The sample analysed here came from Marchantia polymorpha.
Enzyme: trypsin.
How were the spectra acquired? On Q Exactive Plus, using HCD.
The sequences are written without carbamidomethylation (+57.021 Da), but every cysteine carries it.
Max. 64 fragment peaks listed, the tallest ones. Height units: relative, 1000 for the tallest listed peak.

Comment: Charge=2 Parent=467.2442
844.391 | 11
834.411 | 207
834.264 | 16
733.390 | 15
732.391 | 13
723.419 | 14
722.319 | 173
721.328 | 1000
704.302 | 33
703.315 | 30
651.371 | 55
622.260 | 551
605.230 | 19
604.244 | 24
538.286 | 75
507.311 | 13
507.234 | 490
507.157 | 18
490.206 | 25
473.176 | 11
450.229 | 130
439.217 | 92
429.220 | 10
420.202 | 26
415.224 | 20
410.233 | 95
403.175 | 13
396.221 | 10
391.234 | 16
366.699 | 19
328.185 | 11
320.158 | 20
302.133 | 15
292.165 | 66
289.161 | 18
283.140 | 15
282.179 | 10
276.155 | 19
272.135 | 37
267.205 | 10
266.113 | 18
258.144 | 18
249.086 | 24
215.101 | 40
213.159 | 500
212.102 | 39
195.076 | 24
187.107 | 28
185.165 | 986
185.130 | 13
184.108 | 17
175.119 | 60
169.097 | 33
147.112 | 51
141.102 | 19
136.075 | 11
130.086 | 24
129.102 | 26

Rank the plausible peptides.
1. VLVDSMNR	0.99

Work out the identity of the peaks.
m/z 175.119: y1 +R
m/z 289.161: y2 +N
m/z 420.202: y3 +M
m/z 507.234: y4 +S
m/z 622.260: y5 +D
m/z 721.328: y6 +V
m/z 834.411: y7 +L
m/z 213.159: b2 +VL
m/z 272.135: y2-NH3
m/z 403.175: y3-NH3
m/z 490.206: y4-NH3
m/z 604.244: y5-H2O
m/z 605.230: y5-NH3
m/z 703.315: y6-H2O
m/z 704.302: y6-NH3
m/z 185.165: a2
m/z 187.107: internal VD-CO
m/z 215.101: internal VD
m/z 302.133: internal VDS
m/z 328.185: internal LVD
Likely also present: NPALVYEK, 2+, precursor 467.26. Ions: y1 147.112, b2 212.102, y2 276.155, b3 283.140, b4 396.221, y3 439.217, y4 538.286, y5 651.371